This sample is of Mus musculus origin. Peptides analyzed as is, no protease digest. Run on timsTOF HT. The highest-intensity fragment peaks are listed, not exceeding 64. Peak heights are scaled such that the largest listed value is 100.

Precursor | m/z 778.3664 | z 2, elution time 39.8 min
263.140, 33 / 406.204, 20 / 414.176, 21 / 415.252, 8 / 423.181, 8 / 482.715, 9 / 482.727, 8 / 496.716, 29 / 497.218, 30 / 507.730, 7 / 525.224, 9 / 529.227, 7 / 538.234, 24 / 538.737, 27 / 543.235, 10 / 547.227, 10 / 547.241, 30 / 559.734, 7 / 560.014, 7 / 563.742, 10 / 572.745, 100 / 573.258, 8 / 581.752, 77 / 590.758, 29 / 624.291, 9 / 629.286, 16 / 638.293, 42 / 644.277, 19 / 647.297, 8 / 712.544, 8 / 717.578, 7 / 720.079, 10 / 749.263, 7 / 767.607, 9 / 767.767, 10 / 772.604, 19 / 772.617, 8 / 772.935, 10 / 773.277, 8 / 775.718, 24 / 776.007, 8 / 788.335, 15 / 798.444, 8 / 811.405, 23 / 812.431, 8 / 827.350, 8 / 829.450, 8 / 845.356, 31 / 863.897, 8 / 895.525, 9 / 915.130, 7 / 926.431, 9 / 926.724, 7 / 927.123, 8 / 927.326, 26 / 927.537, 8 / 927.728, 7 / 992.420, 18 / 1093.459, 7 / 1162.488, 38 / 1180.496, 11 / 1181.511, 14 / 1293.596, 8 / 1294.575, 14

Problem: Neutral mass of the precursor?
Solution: The neutral mass is 1554.718 Da, from (m/z − 1.00728) × 2.

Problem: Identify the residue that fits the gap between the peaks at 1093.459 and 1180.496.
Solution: The residue mass of serine (S) is 87.032, which matches the gap of 87.037.

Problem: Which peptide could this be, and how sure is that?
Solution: {"HSFGGGTGSGFTSLLM": "99%"}

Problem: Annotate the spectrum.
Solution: 581.752 [b13-H2O^2], 638.293 [b14-H2O^2], 1162.488 [b13-H2O], 263.140 [y2], 845.356 [b10], 497.218 [b11^2 M+1], 547.241 [b12^2], 590.758 [b13^2], 496.716 [b11^2], 538.737 [b12-H2O^2 M+1], 538.234 [b12-H2O^2], 414.176 [b10-H2O^2], 644.277 [b7], 992.420 [b11], 788.335 [b9], 1180.496 [b13], 543.235 [b6], 525.224 [b6-H2O], 647.297 [b14^2], 1293.596 [b14], 423.181 [b10^2], 827.350 [b10-H2O], 1093.459 [b12]

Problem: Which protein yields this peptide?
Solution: Tubulin alpha-1A chain (Tuba1a, P68369), residues 139 to 154 (not unique: other genes encoding it, 5).